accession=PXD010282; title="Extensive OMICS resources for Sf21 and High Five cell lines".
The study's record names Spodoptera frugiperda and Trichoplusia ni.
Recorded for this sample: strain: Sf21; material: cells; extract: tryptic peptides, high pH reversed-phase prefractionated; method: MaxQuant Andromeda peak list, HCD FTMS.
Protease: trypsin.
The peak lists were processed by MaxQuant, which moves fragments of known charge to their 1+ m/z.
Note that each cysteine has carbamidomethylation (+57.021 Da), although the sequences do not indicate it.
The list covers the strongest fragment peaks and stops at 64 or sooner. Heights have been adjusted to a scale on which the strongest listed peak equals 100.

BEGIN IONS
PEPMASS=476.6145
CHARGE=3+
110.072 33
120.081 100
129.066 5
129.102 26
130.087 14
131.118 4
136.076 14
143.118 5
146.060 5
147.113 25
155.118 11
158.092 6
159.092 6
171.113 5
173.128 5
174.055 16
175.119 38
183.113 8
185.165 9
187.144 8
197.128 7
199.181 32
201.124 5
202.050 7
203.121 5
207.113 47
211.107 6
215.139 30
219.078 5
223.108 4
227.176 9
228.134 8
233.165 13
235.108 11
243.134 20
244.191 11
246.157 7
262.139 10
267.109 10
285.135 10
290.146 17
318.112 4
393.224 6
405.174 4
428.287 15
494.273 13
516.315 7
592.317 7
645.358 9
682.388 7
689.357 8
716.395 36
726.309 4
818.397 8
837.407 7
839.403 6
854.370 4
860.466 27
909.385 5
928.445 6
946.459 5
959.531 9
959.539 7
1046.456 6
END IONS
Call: LLEIVGSCKPALK 90%
Mods: only the fixed ones
Molecular formula: C64H114N16O18S
Theoretical neutral mass: 1426.8218 Da
Error: -0.1 ppm
Bonds covered: 5 of 12
Neutral mass: 1426.822 Da
Explained peaks: y1-H2O 129.102 | y1-NH3 130.087 | y1 147.113 | a2 199.181 | b2 227.176 | y7-H2O++ 393.224 | y4 428.287 | y8 860.466 | y9 959.531